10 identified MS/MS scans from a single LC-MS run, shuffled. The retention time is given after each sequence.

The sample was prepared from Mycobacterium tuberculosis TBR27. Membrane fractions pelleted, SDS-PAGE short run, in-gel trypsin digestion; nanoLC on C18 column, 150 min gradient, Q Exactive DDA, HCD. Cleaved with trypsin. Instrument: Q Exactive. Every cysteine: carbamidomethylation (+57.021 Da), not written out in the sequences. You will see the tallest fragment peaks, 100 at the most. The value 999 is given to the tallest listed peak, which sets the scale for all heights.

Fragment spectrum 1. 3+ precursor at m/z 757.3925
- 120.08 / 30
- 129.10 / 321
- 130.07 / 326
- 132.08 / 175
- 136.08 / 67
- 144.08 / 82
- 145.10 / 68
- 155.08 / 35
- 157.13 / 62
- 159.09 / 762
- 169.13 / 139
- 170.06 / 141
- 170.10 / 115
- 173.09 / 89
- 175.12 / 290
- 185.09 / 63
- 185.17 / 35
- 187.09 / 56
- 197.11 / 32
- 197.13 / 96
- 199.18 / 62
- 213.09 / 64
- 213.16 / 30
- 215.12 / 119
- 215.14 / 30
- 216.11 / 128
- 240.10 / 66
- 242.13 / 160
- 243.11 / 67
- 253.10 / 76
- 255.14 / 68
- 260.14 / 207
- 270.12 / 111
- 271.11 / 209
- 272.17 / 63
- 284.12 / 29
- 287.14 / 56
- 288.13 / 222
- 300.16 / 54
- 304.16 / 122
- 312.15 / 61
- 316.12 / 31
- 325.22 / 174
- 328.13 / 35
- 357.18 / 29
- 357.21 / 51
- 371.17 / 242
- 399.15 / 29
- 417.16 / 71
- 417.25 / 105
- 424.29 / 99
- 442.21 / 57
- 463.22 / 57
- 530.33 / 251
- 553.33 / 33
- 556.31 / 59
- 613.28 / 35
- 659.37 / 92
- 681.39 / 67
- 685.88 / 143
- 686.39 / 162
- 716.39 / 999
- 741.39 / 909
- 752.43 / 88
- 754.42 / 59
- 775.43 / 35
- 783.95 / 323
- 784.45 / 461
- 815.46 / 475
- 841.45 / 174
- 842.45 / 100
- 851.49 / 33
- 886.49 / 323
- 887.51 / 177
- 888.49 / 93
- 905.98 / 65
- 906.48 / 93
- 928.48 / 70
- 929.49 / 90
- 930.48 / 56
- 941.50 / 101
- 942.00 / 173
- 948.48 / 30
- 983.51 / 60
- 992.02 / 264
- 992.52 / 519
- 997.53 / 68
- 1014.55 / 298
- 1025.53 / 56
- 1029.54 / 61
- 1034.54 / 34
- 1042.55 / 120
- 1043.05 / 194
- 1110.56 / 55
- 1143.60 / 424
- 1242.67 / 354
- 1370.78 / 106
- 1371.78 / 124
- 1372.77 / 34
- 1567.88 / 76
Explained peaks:
175.12 y1
304.16 y2
417.25 y3
530.33 y4
659.37 y5
716.39 y6
815.46 y7
886.49 y8
1014.55 y9
1143.60 y10
1242.67 y11
685.88 y12^2
783.95 y14^2
841.45 y15^2
905.98 y16^2
941.50 y17^2
992.02 y18^2
1042.55 y19^2
288.13 b2
287.14 y2-NH3
997.53 y9-NH3
775.43 y14-NH3^2
983.51 y18-NH3^2
270.12 b2-H2O
371.17 b3-H2O
442.21 b4-H2O
1110.56 b10-NH3
260.14 a2
145.10 int(TA-CO)
155.08 int(TA-H2O)
169.13 int(PV-CO)
173.09 int(TA)
185.09 int(DP-CO)
197.13 int(PV)
213.09 int(DP)
300.16 int(GEL)
312.15 int(DPV)
316.12 int(AED)
325.22 int(PVK)
357.18 int(VEQ)
357.21 int(KVE)
417.16 int(TAED)
424.29 int(PVKV)
553.33 int(PVKVE)
681.39 int(PVKVEQ)
159.09 imm. W
686.39 y12^2 iso1
784.45 y14^2 iso1
887.51 y8 iso1
906.48 y16^2 iso1
942.00 y17^2 iso1
992.52 y18^2 iso1
1043.05 y19^2 iso1
Leading candidate: WTTAEDPVKVEQAVGELIER [99%]
Retention time: 74.8 min

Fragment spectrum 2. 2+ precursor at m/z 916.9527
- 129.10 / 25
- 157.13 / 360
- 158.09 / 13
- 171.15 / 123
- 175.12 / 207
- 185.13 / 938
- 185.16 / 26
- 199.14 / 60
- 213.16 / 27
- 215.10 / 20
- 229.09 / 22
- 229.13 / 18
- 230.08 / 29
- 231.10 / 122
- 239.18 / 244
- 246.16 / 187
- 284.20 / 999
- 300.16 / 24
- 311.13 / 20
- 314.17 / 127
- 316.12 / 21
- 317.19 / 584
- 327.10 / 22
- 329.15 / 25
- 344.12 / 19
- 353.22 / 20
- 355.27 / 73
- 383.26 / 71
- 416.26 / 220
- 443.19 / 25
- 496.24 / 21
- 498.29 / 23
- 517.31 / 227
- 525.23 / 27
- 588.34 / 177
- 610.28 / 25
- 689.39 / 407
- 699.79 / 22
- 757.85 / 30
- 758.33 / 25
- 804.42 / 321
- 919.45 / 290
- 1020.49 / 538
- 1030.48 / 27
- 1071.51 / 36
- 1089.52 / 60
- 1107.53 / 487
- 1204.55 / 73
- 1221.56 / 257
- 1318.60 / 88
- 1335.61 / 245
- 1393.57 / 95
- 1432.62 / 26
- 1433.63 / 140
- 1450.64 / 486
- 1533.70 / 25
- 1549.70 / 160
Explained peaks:
175.12 y1
246.16 y2
317.19 y3
416.26 y4
517.31 y5
588.34 y6
689.39 y7
804.42 y8
919.45 y9
1020.49 y10
1107.53 y11
1221.56 y12
1335.61 y13
1450.64 y14
1549.70 y15
185.13 b2
284.20 b3
383.26 b4
498.29 b5
158.09 y1-NH3
229.13 y2-NH3
1089.52 y11-H2O
1204.55 y12-NH3
1432.62 y14-H2O
157.13 a2
355.27 a4
171.15 int(VV-CO)
185.16 int(LV-CO)
199.14 int(VV)
213.16 int(LV)
215.10 int(VD)
229.09 int(NN)
230.08 int(DN)
314.17 int(VVD)
316.12 int(NNS)
329.15 int(VDN)
344.12 int(DNN)
443.19 int(VDNN)
Leading candidate: ALVVDNNSTDDTATVAAR [99%]
Retention time: 37.4 min

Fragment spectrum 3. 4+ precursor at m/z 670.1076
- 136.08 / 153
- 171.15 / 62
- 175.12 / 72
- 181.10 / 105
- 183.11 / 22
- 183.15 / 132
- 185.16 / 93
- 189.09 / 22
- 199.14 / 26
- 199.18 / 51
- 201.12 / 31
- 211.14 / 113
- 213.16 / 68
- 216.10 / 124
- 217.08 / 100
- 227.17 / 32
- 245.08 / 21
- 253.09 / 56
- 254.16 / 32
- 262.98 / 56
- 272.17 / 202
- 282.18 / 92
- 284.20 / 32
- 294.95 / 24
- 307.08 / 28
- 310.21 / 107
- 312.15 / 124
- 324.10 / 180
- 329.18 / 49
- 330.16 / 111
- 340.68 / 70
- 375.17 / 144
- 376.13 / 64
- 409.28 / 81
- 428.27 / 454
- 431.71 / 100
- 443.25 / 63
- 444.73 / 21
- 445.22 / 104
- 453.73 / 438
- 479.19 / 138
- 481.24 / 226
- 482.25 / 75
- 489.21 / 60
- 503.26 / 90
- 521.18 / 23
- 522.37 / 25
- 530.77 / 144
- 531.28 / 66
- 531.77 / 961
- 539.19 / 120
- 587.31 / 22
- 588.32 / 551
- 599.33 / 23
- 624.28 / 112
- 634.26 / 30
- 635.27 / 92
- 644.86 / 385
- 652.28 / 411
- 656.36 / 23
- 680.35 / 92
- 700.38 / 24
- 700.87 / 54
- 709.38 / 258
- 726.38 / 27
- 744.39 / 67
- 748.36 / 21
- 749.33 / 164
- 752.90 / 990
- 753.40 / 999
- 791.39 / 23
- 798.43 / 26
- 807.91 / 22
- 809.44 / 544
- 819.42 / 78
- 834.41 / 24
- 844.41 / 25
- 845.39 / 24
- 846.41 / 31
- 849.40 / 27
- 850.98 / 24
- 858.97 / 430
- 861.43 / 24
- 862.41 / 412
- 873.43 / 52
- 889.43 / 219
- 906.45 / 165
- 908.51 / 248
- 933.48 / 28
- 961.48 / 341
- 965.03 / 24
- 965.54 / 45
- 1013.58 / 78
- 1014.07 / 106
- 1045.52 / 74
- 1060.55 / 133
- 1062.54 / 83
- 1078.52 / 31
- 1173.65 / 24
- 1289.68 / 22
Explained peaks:
175.12 y1
272.17 y2
428.27 y3
340.68 y5^2
906.45 y7
453.73 y7^2
503.26 y8^2
1062.54 y9
531.77 y9^2
588.32 y10^2
644.86 y11^2
709.38 y12^2
752.90 y13^2
809.44 y14^2
858.97 y15^2
908.51 y16^2
1013.58 y18^2
324.10 b2
539.19 b4
652.28 b5
749.33 b6
862.41 b7
961.48 b8
1060.55 b9
254.16 y2-H2O
791.39 y6-H2O
889.43 y7-NH3
444.73 y7-H2O^2
445.22 y7-NH3^2
1045.52 y9-NH3
700.38 y12-H2O^2
700.87 y12-NH3^2
744.39 y13-NH3^2
521.18 b4-H2O
634.26 b5-H2O
844.41 b7-H2O
845.39 b7-NH3
624.28 a5
834.41 a7
933.48 a8
171.15 int(VV-CO)
183.11 int(IS-H2O)
183.15 int(LP-CO)
185.16 int(IV-CO)
189.09 int(SE-CO)
199.14 int(VV)
199.18 int(IL-CO)
201.12 int(IS)
211.14 int(LP)
213.16 int(IV)
216.10 int(SQ)
217.08 int(SE)
227.17 int(IL)
253.09 int(HD)
284.20 int(ILG)
310.21 int(PIV)
312.15 int(ISE-H2O)
329.18 int(SQL)
330.16 int(ISE)
376.13 int(CSQ)
409.28 int(PIVV)
443.25 int(ISEI)
479.19 int(PEHD)
489.21 int(CSQL)
522.37 int(PIVVI)
136.08 imm. Y
753.40 y13^2 iso1
1014.07 y18^2 iso1
Leading candidate: YCSQLPIVVISEILGVPEHDRPR [99%]
Retention time: 92.5 min

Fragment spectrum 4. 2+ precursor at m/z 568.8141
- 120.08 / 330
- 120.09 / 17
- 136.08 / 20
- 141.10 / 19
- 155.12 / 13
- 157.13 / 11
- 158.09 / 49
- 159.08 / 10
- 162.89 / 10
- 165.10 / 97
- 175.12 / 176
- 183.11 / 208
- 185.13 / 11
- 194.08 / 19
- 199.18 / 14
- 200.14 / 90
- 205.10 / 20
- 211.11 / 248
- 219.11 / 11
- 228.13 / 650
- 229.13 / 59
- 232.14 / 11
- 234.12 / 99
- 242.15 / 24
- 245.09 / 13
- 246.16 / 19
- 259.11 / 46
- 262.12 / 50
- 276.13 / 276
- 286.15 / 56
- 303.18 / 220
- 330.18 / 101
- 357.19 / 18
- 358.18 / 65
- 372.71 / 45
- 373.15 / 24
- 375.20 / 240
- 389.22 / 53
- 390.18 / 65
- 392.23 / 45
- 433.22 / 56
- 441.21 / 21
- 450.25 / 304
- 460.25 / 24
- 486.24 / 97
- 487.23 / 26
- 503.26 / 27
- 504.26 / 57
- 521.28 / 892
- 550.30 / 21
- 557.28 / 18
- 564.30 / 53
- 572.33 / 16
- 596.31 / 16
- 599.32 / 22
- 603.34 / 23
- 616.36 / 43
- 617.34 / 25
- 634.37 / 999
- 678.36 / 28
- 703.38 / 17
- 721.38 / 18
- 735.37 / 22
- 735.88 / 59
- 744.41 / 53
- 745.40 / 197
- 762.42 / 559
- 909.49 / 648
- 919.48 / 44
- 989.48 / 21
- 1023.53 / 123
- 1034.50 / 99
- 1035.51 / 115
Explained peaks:
175.12 y1
246.16 y2
303.18 y3
450.25 y4
521.28 y5
634.37 y6
762.42 y7
909.49 y8
1023.53 y9
228.13 b2
375.20 b3
503.26 b4
158.09 y1-NH3
286.15 y3-NH3
433.22 y4-NH3
504.26 y5-NH3
617.34 y6-NH3
745.40 y7-NH3
211.11 b2-NH3
357.19 b3-H2O
358.18 b3-NH3
486.24 b4-NH3
599.32 b5-NH3
200.14 a2
157.13 int(LA-CO)
185.13 int(LA)
205.10 int(FG)
219.11 int(AF)
234.12 int(NF-CO)
242.15 int(QL)
262.12 int(NF)
276.13 int(FQ)
389.22 int(FQL)
390.18 int(NFQ)
460.25 int(FQLA)
120.08 imm. F
229.13 b2 iso1
487.23 b4-NH3 iso1
Leading candidate: LNFQLAFGAR [99%]
Retention time: 64.4 min

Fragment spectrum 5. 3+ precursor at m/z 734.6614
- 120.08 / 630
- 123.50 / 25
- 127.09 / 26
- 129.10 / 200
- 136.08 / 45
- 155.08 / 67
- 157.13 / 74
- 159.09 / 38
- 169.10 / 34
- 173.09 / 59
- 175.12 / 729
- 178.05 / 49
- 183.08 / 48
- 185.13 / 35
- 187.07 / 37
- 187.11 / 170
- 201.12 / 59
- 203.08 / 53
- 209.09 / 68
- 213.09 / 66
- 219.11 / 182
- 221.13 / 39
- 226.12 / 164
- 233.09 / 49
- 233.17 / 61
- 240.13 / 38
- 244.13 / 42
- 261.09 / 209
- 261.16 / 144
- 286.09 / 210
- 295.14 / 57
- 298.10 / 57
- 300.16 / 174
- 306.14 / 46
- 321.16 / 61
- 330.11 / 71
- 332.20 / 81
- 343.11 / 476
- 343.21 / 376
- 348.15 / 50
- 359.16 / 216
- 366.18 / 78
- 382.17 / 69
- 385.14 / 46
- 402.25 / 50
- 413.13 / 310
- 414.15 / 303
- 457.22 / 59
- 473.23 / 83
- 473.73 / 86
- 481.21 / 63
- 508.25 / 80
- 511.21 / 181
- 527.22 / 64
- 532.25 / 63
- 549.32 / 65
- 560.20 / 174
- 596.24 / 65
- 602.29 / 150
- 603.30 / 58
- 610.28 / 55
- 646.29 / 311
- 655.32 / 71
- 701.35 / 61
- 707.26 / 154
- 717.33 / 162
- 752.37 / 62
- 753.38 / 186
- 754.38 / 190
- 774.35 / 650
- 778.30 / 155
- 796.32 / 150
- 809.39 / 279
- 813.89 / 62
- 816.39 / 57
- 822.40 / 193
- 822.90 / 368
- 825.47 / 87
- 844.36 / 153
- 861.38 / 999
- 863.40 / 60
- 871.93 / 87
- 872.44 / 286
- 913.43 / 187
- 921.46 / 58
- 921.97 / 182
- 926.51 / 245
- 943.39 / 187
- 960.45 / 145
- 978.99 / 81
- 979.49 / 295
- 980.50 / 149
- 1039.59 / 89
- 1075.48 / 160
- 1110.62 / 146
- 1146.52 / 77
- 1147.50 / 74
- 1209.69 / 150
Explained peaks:
175.12 y1
532.25 y4
646.29 y5
717.33 y6
774.35 y7
861.38 y8
960.45 y9
1075.48 y10
1146.52 y11
796.32 b7
943.39 b8
844.36 y8-NH3
183.08 b2-H2O
298.10 b3-H2O
413.13 b4-H2O
560.20 b5-H2O
707.26 b6-H2O
778.30 b7-H2O
173.09 a2
226.12 int(VSG-H2O)
244.13 int(VSG)
300.16 int(IAD)
332.20 int(AFI)
359.16 int(DVSG)
366.18 int(FFA)
481.21 int(DFFA)
120.08 imm. F
Leading candidate: EADDFFAFIADVSGANNNER [99%]
Retention time: 89.2 min

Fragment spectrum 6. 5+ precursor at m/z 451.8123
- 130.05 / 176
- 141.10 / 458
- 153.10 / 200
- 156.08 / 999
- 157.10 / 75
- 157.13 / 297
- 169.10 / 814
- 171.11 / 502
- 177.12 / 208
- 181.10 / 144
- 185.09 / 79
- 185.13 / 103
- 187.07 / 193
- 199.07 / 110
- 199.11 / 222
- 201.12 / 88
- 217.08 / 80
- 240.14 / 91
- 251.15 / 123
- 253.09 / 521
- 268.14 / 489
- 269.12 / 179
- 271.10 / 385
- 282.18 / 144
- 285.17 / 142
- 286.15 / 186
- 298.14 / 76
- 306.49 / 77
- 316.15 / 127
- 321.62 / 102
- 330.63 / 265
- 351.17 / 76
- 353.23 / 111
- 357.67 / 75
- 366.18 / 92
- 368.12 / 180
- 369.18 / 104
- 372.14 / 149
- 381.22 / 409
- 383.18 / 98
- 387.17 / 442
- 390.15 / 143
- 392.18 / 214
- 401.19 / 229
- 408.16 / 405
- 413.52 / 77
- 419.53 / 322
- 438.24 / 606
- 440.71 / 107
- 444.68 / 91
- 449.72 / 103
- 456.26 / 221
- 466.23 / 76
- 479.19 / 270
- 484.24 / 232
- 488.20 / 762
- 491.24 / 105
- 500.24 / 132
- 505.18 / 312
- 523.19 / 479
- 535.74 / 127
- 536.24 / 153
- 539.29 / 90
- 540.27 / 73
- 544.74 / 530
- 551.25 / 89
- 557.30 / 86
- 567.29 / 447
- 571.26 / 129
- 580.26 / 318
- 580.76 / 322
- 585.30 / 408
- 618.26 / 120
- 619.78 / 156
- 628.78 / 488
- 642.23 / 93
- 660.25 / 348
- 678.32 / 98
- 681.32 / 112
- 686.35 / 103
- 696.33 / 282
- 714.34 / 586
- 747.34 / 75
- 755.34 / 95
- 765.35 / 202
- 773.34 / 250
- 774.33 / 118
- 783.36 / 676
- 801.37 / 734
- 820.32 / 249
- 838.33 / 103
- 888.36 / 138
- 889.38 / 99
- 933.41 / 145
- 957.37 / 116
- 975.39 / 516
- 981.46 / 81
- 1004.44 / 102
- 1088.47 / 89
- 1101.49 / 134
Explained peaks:
156.08 y1
271.10 y2
408.16 y3
523.19 y4
660.25 y5
330.63 y5^2
387.17 y6^2
888.36 y7
444.68 y7^2
975.39 y8
488.20 y8^2
1088.47 y9
544.74 y9^2
580.26 y10^2
628.78 y11^2
419.53 y11^3
286.15 b2
456.26 b4
585.30 b5
714.34 b6
357.67 b6^2
801.37 b7
401.19 b7^2
449.72 b8^2
500.24 b9^2
253.09 y2-H2O
390.15 y3-H2O
505.18 y4-H2O
642.23 y5-H2O
321.62 y5-H2O^2
957.37 y8-H2O
479.19 y8-H2O^2
535.74 y9-H2O^2
571.26 y10-H2O^2
619.78 y11-H2O^2
268.14 b2-H2O
269.12 b2-NH3
381.22 b3-H2O
438.24 b4-H2O
567.29 b5-H2O
696.33 b6-H2O
783.36 b7-H2O
392.18 b7-H2O^2
440.71 b8-H2O^2
981.46 b9-H2O
491.24 b9-H2O^2
557.30 a5
686.35 a6
141.10 int(PA-CO)
157.10 int(SP-CO)
157.13 int(AI-CO)
169.10 int(PA)
171.11 int(IG)
181.10 int(PT-H2O)
185.09 int(SP)
185.13 int(AI)
187.07 int(GE)
199.07 int(ES-H2O)
199.11 int(PT)
201.12 int(IS)
217.08 int(ES)
251.15 int(LH)
282.18 int(PAI)
298.14 int(ISD-H2O)
316.15 int(ISD)
366.18 int(DLH)
368.12 int(DHD)
484.24 int(PAISD)
536.24 y9-H2O^2 iso1
580.76 y10^2 iso1
Leading candidate: ERIGEESPTPAISDLHDHDH [99%]
Retention time: 35.8 min

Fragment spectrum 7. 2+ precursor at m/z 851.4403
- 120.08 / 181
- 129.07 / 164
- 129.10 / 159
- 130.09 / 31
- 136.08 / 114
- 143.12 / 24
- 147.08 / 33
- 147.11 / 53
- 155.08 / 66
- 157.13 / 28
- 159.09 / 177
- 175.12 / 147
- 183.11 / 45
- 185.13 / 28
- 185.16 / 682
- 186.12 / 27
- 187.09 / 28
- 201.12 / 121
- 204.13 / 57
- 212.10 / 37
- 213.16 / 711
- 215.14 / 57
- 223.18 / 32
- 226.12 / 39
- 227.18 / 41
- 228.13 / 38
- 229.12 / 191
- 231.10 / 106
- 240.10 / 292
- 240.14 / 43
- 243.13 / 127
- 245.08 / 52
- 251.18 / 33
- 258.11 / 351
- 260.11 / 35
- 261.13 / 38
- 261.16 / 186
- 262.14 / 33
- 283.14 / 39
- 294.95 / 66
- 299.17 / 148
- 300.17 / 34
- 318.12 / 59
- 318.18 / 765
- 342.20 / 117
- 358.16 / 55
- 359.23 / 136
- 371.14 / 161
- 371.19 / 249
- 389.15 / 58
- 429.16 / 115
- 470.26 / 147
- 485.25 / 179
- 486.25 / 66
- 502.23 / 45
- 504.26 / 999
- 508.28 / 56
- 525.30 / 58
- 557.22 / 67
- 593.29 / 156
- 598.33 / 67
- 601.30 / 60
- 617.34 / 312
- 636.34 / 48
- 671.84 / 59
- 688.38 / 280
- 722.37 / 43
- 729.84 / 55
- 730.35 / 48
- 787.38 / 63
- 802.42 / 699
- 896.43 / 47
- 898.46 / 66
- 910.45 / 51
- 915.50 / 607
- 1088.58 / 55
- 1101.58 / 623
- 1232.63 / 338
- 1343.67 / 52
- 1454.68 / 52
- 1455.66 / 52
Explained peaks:
147.11 y1
204.13 y2
261.16 y3
318.18 y4
504.26 y5
617.34 y6
802.42 y8
915.50 y9
1101.58 y10
1232.63 y11
213.16 b2
342.20 b3
470.26 b4
601.30 b5
787.38 b6
129.10 y1-H2O
130.09 y1-NH3
186.12 y2-H2O
300.17 y4-H2O
185.16 a2
157.13 int(AL-CO)
185.13 int(AL)
215.14 int(LE-CO)
228.13 int(LN)
240.10 int(EQ-H2O)
243.13 int(LE)
258.11 int(EQ)
260.11 int(QM)
299.17 int(LNA)
318.12 int(MW)
371.14 int(EQM-H2O)
371.19 int(LEQ)
389.15 int(EQM)
485.25 int(WLNA)
502.23 int(LEQM)
159.09 imm. W
486.25 int(WLNA) iso1
Leading candidate: VLEQMWLNALWGGGK [99%]
Retention time: 85.0 min

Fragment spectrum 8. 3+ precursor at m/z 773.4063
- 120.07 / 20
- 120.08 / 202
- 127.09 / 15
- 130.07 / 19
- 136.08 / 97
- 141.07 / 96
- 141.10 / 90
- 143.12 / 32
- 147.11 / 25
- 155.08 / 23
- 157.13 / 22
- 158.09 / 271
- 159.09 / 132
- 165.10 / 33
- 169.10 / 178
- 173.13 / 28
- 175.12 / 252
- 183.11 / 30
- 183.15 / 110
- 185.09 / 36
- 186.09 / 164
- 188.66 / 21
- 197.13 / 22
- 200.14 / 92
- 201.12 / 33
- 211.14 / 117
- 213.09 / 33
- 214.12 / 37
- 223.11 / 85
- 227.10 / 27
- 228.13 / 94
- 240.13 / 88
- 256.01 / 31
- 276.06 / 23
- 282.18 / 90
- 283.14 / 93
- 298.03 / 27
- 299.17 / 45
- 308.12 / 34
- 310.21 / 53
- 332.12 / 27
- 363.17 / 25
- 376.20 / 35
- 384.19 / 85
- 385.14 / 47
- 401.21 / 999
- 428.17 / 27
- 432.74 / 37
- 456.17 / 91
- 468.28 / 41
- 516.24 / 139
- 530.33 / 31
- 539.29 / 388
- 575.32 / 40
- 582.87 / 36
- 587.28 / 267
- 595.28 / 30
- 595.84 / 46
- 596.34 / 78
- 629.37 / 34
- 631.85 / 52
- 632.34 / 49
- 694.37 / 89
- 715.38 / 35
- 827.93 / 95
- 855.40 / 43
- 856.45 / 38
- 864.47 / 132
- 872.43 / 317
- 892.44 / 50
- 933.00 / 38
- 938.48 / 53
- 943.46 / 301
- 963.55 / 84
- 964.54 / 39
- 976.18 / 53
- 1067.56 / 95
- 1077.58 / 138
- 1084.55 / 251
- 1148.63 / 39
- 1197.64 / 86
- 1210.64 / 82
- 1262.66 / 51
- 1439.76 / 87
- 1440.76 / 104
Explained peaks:
175.12 y1
401.21 y3
516.24 y4
587.28 y5
872.43 y7
943.46 y8
1439.76 y13
186.09 b2
283.14 b3
1148.63 b12
1262.66 b13
384.19 y3-NH3
855.40 y7-NH3
715.38 b15-NH3^2
158.09 a2
141.10 int(AP-CO)
169.10 int(AP)
185.09 int(DP-CO)
200.14 int(NI-CO)
213.09 int(DP)
214.12 int(VN)
227.10 int(PE)
228.13 int(NI)
240.13 int(APA)
299.17 int(NIA)
120.08 imm. F
159.09 imm. W
1440.76 y13 iso1
Leading candidate: NAPAAFGHLGLVNIAVWADPER [99%]
Retention time: 78.6 min

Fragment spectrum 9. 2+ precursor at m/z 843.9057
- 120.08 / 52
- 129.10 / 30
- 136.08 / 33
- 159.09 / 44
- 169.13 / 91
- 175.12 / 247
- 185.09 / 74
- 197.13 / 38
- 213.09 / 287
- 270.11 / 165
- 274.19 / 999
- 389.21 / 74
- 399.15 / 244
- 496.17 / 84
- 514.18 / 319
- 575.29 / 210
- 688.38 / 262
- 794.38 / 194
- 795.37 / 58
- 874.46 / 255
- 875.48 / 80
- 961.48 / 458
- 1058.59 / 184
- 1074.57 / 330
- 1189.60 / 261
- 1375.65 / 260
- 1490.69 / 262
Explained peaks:
175.12 y1
274.19 y2
389.21 y3
575.29 y4
688.38 y5
874.46 y6
961.48 y7
1074.57 y8
1189.60 y9
1375.65 y11
1490.69 y12
794.38 y13^2
197.13 b2
169.13 a2
185.09 int(PD-CO)
213.09 int(PD)
270.11 int(PDG)
399.15 int(PDGE)
514.18 int(PDGED)
159.09 imm. W
Leading candidate: VPDGEDLSWLWDVR [99%]
Retention time: 81.5 min

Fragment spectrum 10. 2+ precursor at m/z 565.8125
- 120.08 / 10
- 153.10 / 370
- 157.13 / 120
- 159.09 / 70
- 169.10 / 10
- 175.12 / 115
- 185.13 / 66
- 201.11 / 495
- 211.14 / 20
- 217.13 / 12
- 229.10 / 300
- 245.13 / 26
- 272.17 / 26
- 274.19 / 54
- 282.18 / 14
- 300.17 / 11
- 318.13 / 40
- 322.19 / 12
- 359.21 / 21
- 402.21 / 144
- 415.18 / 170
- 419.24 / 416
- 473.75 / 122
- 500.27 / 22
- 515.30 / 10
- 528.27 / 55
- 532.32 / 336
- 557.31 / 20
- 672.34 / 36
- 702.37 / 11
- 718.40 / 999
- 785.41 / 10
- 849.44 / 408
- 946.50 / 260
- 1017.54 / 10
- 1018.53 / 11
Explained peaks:
175.12 y1
322.19 y2
419.24 y3
532.32 y4
718.40 y5
849.44 y6
946.50 y7
473.75 y7^2
1017.54 y8
185.13 b2
282.18 b3
402.21 y3-NH3
515.30 y4-NH3
157.13 a2
169.10 int(AP)
201.11 int(PM-CO)
211.14 int(LP)
217.13 int(PF-CO)
229.10 int(PM)
245.13 int(PF)
272.17 int(WL-CO)
300.17 int(WL)
318.13 int(MW)
415.18 int(PMW)
528.27 int(PMWL)
120.08 imm. F
159.09 imm. W
1018.53 y8 iso1
Leading candidate: LAPMWLPFR [99%]
Retention time: 76.8 min